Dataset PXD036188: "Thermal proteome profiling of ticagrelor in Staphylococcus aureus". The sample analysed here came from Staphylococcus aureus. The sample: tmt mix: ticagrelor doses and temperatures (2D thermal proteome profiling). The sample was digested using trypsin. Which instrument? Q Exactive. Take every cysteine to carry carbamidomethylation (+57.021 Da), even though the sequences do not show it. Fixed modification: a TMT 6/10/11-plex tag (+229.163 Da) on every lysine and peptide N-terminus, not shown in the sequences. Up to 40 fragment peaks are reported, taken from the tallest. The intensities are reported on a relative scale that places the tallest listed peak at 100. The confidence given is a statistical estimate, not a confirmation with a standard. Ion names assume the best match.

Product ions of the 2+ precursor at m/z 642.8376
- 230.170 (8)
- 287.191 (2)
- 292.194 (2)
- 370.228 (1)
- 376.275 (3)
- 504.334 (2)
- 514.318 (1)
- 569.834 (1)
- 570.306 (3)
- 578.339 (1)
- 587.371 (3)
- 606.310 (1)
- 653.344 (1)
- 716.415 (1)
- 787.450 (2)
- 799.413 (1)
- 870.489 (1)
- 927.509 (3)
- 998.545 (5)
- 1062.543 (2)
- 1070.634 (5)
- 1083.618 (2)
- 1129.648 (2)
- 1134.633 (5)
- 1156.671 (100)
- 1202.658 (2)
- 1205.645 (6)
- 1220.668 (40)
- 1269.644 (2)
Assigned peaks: 376.275 = y1 +K, 504.334 = y2 +Q, 287.191 = b1 +G, 587.371 = y3-CH4SO, 716.415 = y4-CH4SO, 787.450 = y5-CH4SO, 370.228 = b2-CH4SO, 570.306 = b4-CH4SO, 230.170 = tag ion
Assignment: GM[+15.9949]AEM[+15.9949]QK
Conf.: good, 90%
PTMs: oxidation on M2 and oxidation on M5; Formula: C47[13C]8H95N11[15N]2O17S2; Mass error: -1.0 ppm; Backbone bonds with an ion: 3 of 6; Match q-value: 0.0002; Source protein: Pyridoxal 5'-phosphate synthase subunit PdxS (pdxS, P60797); Protein's organism: Staphylococcus aureus; Order not shown by the fragments: M2-M5